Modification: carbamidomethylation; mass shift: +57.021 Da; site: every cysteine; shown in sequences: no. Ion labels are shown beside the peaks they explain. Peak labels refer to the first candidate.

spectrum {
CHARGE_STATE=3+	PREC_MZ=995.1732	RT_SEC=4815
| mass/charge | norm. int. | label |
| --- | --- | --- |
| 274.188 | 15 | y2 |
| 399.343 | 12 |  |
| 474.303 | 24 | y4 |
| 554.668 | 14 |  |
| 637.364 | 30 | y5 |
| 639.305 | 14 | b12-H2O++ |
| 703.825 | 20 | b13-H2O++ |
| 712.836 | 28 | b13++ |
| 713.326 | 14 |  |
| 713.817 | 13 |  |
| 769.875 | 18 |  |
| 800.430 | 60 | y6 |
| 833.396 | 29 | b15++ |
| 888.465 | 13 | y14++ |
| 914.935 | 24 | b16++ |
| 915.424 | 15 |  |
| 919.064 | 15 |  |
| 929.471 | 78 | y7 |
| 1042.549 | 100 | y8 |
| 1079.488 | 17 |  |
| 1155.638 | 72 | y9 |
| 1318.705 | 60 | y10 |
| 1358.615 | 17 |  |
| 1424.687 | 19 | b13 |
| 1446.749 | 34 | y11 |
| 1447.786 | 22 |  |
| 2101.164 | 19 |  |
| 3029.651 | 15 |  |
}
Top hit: KVLHAQAESDESEIQYLLEYYSLVR
Est. probability: 90%
PTMs: none
Chemical formula: C134H207N33O44
Monoisotopic mass: 2982.4975 Da
Share of listed intensity explained: 77%
Bonds covered: 11 of 24
Measured neutral mass: 2982.498 Da
Stretches of unproven order: K1-E11, S12-E13, S22-L23, V24-R25

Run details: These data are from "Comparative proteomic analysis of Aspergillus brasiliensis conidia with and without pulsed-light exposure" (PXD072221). Origin (species): Aspergillus brasiliensis CBS 101740. Sample conditions: strain: CBS 101740; material: conidia; treatment: pulsed light; dose: 1.24 J/cm2. enzyme=trypsin. The measurements were made on Q Exactive HF.